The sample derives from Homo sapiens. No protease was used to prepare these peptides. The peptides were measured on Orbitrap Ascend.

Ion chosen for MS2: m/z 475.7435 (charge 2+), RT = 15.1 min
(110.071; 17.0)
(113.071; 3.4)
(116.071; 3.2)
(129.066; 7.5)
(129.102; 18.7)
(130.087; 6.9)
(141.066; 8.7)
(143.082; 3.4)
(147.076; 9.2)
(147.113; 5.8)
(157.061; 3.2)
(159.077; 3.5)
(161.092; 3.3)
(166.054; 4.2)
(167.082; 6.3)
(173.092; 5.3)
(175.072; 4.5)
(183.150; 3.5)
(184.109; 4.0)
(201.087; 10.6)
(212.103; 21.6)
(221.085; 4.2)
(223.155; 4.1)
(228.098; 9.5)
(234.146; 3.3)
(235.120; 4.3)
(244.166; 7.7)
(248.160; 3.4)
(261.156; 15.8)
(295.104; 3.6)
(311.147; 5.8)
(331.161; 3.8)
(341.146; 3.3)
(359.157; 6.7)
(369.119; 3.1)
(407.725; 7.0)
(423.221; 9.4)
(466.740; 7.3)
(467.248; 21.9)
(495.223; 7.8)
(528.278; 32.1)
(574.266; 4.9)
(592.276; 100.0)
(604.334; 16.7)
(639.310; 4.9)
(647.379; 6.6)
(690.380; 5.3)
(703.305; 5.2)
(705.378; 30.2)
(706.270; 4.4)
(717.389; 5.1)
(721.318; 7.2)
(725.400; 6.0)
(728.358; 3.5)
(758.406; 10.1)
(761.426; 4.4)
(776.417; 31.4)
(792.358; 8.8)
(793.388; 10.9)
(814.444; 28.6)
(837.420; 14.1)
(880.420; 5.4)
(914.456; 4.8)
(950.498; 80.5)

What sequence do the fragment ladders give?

With a charge of 2+, the precursor at m/z 475.7435 amounts to 949.472 Da as a neutral molecule.

y ladder (C-terminus first), start = water + proton (19.018):
y1 147.113: +128.095 = K
y2 261.156: +114.043 = N
y(n) 604.334: +343.178 = a gap, left open
y(n) 705.378: +101.044 = T
y(n) 776.417: +71.039 = A
How far from the last y ion to MH+? 174.06 = perhaps A + C, or S + S (order unknown)

Together the steps give [174.06]AT[343.178]NK, with each open stretch written as its mass.

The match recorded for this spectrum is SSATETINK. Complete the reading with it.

174.06: SS, 174.064 by calculation
343.178: ETI, 343.174 by calculation
Peptide mass: 949.472 Da (calculated).

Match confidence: very high
Peak labels:
y1	147.11
y2	261.16
y5	604.33
y6	705.38
y7	776.42
b2	175.07
y1-H2O	129.10
y1-NH3	130.09
y7-H2O	758.41
y8-H2O^2	423.22
b2-H2O	157.06
b3-H2O	228.10
a2	147.08
precursor-H2O^2	466.74